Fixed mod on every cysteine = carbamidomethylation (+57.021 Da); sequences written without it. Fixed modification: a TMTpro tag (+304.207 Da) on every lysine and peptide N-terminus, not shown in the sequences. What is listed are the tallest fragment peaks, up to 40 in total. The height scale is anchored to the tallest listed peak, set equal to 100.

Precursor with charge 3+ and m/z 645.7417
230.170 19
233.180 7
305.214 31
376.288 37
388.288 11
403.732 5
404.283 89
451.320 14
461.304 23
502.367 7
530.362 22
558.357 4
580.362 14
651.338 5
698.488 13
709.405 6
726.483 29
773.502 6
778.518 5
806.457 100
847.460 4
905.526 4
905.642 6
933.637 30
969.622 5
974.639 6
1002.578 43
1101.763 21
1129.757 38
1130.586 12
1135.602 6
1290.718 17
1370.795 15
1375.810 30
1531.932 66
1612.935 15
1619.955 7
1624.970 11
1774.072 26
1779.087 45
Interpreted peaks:
| m/z | ion |
|---|---|
| 451.32 | y1+ +K |
| 580.36 | y2+ +E |
| 709.41 | y3+ +E |
| 806.46 | y4+ +P |
| 403.73 | y4++ |
| 905.53 | y5+ +V |
| 1002.58 | y6+ +P |
| 1531.93 | y8+ +PK |
| 404.28 | b1+ +V |
| 933.64 | b3+ +PK |
| 1129.76 | b5+ +PV |
| 376.29 | a1+ |
| 905.64 | a3+ |
| 1101.76 | a5+ |
| 502.37 | internal-PK-CO |
| 530.36 | internal-PK |
| 726.48 | internal-PKPV |
| 305.21 | tag ion |
Top candidate: VPKPVPEEK
Probability: 0.99
Formula: C71[13C]21H154N14[15N]6O23 | Mass error: +0.5 ppm | Explained intensity: 66% | Protein match: Titin (TTN, A0A9F5I8Y1) | Organism: Python bivittatus | Measured neutral mass: 1934.203 Da | Order taken from the database: P2-K3

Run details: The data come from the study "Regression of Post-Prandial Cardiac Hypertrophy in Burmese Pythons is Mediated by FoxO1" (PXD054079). This sample is of Python bivittatus origin. Experimental condition: material: heart ventricle tissue; mixed: pooled feeding timepoints (TMT multiplex). enzyme=trypsin. Acquired on Q Exactive HF-X. These are deconvoluted peaks, so an ion of higher charge, the precursor included, can appear at its 1+ m/z.